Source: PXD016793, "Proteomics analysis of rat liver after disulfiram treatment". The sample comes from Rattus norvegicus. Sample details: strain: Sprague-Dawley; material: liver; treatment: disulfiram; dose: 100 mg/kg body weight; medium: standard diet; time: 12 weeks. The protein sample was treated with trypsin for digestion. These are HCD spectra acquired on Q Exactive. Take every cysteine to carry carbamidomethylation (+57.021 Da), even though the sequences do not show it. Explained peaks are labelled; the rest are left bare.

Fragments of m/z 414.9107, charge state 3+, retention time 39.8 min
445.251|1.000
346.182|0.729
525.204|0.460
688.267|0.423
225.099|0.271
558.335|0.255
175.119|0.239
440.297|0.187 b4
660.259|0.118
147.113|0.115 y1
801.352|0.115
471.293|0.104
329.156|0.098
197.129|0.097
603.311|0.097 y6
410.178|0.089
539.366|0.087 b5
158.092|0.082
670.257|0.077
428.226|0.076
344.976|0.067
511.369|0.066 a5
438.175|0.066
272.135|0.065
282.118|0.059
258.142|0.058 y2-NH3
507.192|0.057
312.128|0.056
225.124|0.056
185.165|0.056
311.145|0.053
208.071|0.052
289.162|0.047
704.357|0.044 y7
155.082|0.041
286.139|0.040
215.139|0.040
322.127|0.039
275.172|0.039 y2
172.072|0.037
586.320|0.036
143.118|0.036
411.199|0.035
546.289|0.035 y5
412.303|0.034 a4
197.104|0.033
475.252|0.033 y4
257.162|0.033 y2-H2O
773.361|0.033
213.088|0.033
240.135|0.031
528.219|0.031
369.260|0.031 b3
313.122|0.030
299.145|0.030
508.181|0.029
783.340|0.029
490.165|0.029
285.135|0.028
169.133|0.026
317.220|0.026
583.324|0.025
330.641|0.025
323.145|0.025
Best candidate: RIVAVTGAEAQK [very likely]
Molecular formula: C53H95N17O17; Precursor error: +0.9 ppm; Share of listed intensity explained: 13%; Protein match: Alanine--tRNA ligase, cytoplasmic (Aars1, P50475)
Further peaks fit a co-eluting peptide: SHGQDYLVGNR, charge 3, m/z 415.87; its peaks: 175.12 is y1, 225.10 is b2, 282.12 is b3, 289.16 is y2, 346.18 is y3, 410.18 is b4, 445.25 is y4, 525.20 is b5, 558.34 is y5, 688.27 is b6, 801.35 is b7